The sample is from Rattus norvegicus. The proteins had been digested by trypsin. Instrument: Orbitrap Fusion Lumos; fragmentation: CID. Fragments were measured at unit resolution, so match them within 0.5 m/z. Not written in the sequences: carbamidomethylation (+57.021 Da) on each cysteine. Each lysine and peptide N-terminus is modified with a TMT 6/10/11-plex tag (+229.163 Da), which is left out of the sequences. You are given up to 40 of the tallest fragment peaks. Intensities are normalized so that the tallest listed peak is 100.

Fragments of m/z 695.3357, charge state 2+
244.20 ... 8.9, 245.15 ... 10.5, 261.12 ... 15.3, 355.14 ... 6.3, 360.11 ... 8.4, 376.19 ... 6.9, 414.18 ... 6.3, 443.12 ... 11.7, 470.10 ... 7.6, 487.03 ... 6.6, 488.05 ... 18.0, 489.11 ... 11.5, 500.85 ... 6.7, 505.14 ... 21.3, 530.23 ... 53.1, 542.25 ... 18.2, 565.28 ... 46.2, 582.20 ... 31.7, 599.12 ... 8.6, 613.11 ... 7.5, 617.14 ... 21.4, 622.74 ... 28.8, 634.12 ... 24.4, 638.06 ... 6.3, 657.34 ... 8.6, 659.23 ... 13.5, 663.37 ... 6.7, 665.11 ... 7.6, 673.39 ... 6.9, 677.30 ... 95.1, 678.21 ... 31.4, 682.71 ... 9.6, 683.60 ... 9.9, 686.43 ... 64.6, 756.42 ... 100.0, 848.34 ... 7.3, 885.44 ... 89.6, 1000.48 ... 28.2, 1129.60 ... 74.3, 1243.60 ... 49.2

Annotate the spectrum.
261.12 y2 +NQ
505.14 y4 +DE
634.12 y5 +E
848.34 y7 +DV
414.18 b2 +AL
542.25 b3 +Q
657.34 b4 +D
756.42 b5 +V
885.44 b6 +E
1000.48 b7 +D
1129.60 b8 +E
1243.60 b9 +N
487.03 y4-H2O
488.05 y4-NH3
617.14 y5-NH3
686.43 p-H2O^2

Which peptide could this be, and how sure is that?
1) ALQDVEDENQ | 99%

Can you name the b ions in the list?
b2, b3, b4, b5, b6, b7, b8 and b9.

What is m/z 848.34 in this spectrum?
m/z: 848.34 | Ion: y7 | Description: the last 7 residues (DVEDENQ), charge 1+